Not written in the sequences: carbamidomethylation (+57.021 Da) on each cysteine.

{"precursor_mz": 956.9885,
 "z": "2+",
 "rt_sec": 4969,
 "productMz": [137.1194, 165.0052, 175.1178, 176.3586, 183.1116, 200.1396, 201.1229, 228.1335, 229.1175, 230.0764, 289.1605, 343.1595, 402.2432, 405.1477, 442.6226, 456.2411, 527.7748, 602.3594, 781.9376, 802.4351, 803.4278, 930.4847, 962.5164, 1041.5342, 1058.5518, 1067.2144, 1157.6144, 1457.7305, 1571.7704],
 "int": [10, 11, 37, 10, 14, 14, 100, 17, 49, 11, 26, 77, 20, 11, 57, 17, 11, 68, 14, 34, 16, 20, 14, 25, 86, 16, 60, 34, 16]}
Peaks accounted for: y1 +R (175.1178), y2 +N (289.1605), y3 +I (402.2432), y5 +SL (602.3594), y7 +AE (802.4351), y8 +Q (930.4847), y9 +Q (1058.5518), y10 +V (1157.6144), y13 +NDA (1457.7305), b2 +DL (229.1175), b3 +N (343.1595), b4 +L (456.2411), y9-17 (1041.5342), a2 (201.1229), int(LN-28) (200.1396), int(LN) (228.1335), int(ND) (230.0764)
ID: DLNLNDAVQQAESLINR, probability 0.99
Modifications: none; Chemical formula: C79H133N25O30; Calculated mass: 1911.9650 Da; Bonds covered: 11 of 16; From protein: Signal peptidase I (HMPREF9195_00107, A0AA87NSA9)

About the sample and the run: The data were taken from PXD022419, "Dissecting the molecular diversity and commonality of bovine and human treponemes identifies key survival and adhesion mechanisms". The sample: material: cell pellet. Digestion was done with trypsin. Measured on Q Exactive.